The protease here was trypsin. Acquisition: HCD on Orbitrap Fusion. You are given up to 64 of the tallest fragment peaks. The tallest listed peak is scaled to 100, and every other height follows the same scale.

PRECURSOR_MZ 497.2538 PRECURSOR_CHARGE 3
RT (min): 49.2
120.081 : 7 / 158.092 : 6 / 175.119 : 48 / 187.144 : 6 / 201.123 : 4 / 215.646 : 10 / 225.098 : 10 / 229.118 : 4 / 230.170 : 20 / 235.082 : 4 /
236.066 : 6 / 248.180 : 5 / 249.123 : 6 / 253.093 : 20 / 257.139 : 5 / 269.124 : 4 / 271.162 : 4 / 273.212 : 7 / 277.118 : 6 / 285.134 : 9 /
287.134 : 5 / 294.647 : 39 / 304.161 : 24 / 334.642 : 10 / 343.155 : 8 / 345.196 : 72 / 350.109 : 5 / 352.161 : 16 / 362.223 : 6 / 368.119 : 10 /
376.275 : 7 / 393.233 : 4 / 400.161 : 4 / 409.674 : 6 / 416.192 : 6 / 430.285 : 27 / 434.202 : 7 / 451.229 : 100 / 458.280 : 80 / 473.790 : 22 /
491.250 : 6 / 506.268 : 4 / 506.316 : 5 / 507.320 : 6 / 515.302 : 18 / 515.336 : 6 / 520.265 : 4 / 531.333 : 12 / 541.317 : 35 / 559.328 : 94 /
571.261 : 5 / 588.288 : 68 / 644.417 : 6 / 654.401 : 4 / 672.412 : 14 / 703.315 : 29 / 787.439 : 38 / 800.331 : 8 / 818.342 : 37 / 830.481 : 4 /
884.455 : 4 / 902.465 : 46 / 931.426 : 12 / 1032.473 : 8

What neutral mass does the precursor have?
1488.740 Da, from (m/z − 1.00728) × 3.

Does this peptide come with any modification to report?
Yes, this peptide carries a TMT 6/10/11-plex tag on the N-terminus.

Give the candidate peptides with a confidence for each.
[+229.1629]-DITLDDHFER (almost certain, 99%)

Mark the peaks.
120.081 = Imm-F, 158.092 = y1-17, 175.119 = y1, 201.123 = internal LD-28, 225.098 = internal DH-28, 229.118 = internal LD, 230.170 = tag ion, 249.123 = internal FE-28, 253.093 = internal DH, 257.139 = internal HF-28, 277.118 = internal FE, 285.134 = internal HF, 287.134 = y2-17, 294.647 = y4^2, 304.161 = y2, 343.155 = y5-18^2, 345.196 = b1, 352.161 = y5^2, 368.119 = internal DDH, 400.161 = internal DHF, 409.674 = y6^2, 430.285 = a2, 434.202 = y3-17, 451.229 = y3, 458.280 = b2, 491.250 = parent-18^3, 520.265 = b7^2, 531.333 = a3, 541.317 = b3-18, 559.328 = b3, 571.261 = y4-17, 588.288 = y4, 644.417 = a4, 654.401 = b4-18, 672.412 = b4, 703.315 = y5, 787.439 = b5, 800.331 = y6-18, 818.342 = y6, 884.455 = b6-18, 902.465 = b6, 931.426 = y7, 1032.473 = y8

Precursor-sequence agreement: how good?
Taking 497.2543 as the calculated m/z, the error equals -1.1 ppm.